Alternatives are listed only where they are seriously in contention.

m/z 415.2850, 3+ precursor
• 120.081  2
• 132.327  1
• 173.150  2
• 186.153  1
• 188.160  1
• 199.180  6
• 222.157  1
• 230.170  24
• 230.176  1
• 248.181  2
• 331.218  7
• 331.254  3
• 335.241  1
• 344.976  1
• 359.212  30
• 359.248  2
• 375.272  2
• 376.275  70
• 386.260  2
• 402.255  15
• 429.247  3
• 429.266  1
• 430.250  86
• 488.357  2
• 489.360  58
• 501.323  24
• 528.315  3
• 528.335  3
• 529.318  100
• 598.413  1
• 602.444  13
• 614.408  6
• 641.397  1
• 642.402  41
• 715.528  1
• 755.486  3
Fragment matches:
376.275	y1+ +K[+229.1629]
489.360	y2+ +L
602.444	y3+ +L
715.528	y4+ +L
359.212	b1+ +[+229.1629]-E
430.250	b2+ +A
529.318	b3+ +V
642.402	b4+ +L
755.486	b5+ +L
359.248	y1-NH3+
331.218	a1+
402.255	a2+
501.323	a3+
614.408	a4+
230.170	cleaved tag
Leading candidate: [+229.1629]-EAVLLLK[+229.1629], 99%
Modifications: a TMT 6/10/11-plex tag on the N-terminus and a TMT 6/10/11-plex tag on K7
Theoretical neutral mass: 1242.8317 Da
Mass error: +1.2 ppm
Species: Homo sapiens
Precursor neutral mass: 1242.833 Da
Order not shown by the fragments: none

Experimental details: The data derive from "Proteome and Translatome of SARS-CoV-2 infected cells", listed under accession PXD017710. The sample is from Homo sapiens. The sample: run type: fraction series; material: cells; fraction: 6. Digestion: trypsin. The fragmentation method was HCD, and the measurements were made on Q Exactive HF.